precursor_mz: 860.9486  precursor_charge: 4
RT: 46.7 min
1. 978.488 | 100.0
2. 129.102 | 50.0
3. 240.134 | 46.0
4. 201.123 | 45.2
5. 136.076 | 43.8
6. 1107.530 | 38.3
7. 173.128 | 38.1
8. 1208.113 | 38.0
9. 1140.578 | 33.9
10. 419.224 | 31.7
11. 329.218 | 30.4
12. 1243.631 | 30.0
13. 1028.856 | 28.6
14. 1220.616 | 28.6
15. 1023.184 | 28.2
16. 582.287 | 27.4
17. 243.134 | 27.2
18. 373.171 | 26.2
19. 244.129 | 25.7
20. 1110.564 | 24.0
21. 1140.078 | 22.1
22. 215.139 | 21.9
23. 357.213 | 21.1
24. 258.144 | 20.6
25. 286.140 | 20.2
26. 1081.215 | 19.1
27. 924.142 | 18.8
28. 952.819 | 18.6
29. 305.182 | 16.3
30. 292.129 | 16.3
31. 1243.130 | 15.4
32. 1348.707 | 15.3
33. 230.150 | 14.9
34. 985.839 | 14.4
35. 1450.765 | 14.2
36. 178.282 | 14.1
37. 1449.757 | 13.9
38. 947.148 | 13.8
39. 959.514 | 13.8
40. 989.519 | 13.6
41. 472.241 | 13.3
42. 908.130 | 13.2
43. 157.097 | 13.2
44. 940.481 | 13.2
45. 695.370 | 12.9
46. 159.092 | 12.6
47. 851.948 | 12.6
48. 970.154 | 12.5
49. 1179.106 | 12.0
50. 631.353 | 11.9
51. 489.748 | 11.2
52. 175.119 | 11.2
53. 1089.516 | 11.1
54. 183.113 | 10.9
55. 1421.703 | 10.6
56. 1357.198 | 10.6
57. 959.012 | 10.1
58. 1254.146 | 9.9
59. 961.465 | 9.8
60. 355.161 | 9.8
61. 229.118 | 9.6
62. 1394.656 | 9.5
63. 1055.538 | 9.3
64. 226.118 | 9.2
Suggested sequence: LSGVEVSGNLAGHSAEIEQLTKIEPGELYNGTK
Conf.: 99%
Chemical formula: C149H242N40O53
Calculated monoisotopic mass: 3439.7471 Da
Error: +5.3 ppm
Intensity explained: 71%
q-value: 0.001
Protein's organism: Escherichia coli
Order not shown by the fragments: L1-S2, S7-L10, A11-G12, S14-L20, P25-E27, G31-K33
Peak annotations: 978.49 = y9; 129.10 = y1-H2O; 240.13 = b3-H2O; 201.12 = b2; 136.08 = immonium Y; 1107.53 = y10; 173.13 = a2; 419.22 = y4; 329.22 = a4; 1243.63 = y23^2 13C; 1028.86 = y29^3; 1220.62 = y11; 582.29 = y5; 243.13 = internal-EI; 373.17 = internal-SGVE; 244.13 = internal-SGV; 1110.56 = y20^2; 215.14 = internal-LT; 357.21 = b4; 258.14 = b3; 286.14 = internal-GVE; 952.82 = y27^3; 305.18 = y3; 1243.13 = y23^2; 1348.71 = y12; 230.15 = a3; 985.84 = y28^3; 1450.77 = y13 13C; 1449.76 = y13; 472.24 = internal-EQLT; 157.10 = internal-GV; 695.37 = y6; 1179.11 = y21^2; 489.75 = y9^2; 1089.52 = y10-H2O; 183.11 = b2-H2O; 961.47 = y9-NH3; 229.12 = internal-VE; 226.12 = internal-SGV-H2O

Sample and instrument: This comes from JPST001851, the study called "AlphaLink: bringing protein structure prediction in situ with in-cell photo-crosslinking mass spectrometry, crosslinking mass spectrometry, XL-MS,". The sample was prepared from Escherichia coli. Experimental condition: run type: fraction series; strain: K12; material: cells; treatment: photo-leucine labelling and in-cell UV crosslinking; dose: 0.75 mM photo-leucine; time: 22 h growth; medium: M9 minimal medium with 0.2% glucose; extract: membrane fraction, crosslinked peptides enriched by SCX and SEC; fraction: SCX18_SEC6. Proteolytic enzyme: trypsin. Acquisition instrument: Orbitrap Fusion Lumos.